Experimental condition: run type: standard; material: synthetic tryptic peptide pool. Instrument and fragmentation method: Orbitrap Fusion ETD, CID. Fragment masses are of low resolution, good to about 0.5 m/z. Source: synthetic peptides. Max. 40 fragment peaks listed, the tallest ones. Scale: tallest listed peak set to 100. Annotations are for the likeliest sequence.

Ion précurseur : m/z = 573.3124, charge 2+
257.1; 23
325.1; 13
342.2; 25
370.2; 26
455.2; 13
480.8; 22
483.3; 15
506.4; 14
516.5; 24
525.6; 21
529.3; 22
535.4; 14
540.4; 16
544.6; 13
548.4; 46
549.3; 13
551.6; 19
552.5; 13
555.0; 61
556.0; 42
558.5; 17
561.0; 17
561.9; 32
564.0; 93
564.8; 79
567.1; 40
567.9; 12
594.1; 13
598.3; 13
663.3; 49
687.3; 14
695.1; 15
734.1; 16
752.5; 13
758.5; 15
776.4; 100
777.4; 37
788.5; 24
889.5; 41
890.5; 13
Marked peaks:
y5	548.4
y6	663.3
y7	776.4
y8	889.5
y9^2+	480.8
y10^2+	516.5
b3	257.1
b4	370.2
b5	483.3
b6	598.3
a4	342.2
p-H2O^2+	564.0
y5 isotope	549.3
y7 isotope	777.4
y8 isotope	890.5
ID: NAAILDESGKK, very strong, 99%
Modified residues: none; Elemental formula: C48H84N14O18; Bonds covered: 6 of 10; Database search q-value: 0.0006; Specificity: one end was not made by the enzyme; Order taken from the database: E7-K11